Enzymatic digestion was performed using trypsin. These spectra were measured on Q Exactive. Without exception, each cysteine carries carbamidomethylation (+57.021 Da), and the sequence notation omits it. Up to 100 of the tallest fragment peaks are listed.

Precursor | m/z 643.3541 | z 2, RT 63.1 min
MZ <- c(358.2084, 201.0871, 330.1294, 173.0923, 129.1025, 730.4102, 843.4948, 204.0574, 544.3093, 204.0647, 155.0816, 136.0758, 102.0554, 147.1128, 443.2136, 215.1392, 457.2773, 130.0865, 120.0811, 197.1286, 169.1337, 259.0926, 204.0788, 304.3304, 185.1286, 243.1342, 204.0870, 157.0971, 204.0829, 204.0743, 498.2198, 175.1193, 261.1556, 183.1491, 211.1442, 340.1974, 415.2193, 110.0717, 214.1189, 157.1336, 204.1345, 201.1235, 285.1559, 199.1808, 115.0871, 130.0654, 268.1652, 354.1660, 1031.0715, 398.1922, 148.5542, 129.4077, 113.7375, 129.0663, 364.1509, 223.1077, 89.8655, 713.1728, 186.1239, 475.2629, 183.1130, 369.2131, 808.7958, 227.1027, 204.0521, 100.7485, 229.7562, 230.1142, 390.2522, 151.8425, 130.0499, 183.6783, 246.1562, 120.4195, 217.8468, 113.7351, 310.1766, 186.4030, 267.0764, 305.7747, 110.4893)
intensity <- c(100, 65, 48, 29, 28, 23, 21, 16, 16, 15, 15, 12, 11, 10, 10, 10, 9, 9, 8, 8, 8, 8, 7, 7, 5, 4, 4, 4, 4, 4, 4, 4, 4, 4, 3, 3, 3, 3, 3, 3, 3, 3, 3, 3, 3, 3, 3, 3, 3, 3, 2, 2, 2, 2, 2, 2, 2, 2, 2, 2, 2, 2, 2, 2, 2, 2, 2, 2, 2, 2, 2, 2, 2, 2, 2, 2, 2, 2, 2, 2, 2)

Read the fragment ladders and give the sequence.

The precursor ion at m/z 643.3541 carries charge 2+, so its neutral mass is 1284.694 Da.

y series, reading in from the C-terminus, initial value water plus a proton (19.018):
y1 147.1128: +128.0950 = K
y2 204.1345: +57.0217 = G
y3 261.1556: +57.0211 = G
y4 358.2084: +97.0528 = P
y5 457.2773: +99.0689 = V
y6 544.3093: +87.0320 = S
y8 730.4102: +186.1009 = a gap consistent with S + V
y9 843.4948: +113.0846 = L/I
The gap from the last y ion to the whole peptide (MH+) is 442.21, which corresponds to a gap, left open

b series from the N-terminal end, starting value H+ (1.007):
b2 201.0871: +200.0798 = a gap consistent with A + E
b3 330.1294: +129.0423 = E
b4 443.2136: +113.0842 = L/I

So far the sequence reads (200.0798 Da)ELL(186.1009 Da)SVPGGK, with masses in place of the unread parts. Any L could be I.

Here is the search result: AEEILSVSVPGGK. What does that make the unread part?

200.0798: AE, 200.080 by calculation
186.1009: SV, 186.100 by calculation
Calculated mass 1284.693 Da; observed 1284.694 Da.

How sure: 99%
Explained peaks:
| m/z | ion |
|---|---|
| 358.2084 | y4+ |
| 201.0871 | b2+ |
| 330.1294 | b3+ |
| 173.0923 | a2+ |
| 129.1025 | y1-H2O+ |
| 730.4102 | y8+ |
| 843.4948 | y9+ |
| 544.3093 | y6+ |
| 155.0816 | int PG |
| 102.0554 | immonium E |
| 147.1128 | y1+ |
| 443.2136 | b4+ |
| 215.1392 | int EI-CO |
| 457.2773 | y5+ |
| 130.0865 | y1-NH3+ |
| 197.1286 | int VP |
| 169.1337 | int VP-CO |
| 259.0926 | int EE |
| 243.1342 | int EI |
| 261.1556 | y3+ |
| 340.1974 | y4-H2O+ |
| 415.2193 | a4+ |
| 204.1345 | y2+ |
| 201.1235 | int LS |
| 186.1239 | y2-H2O+ |
| 183.1130 | int LS-H2O |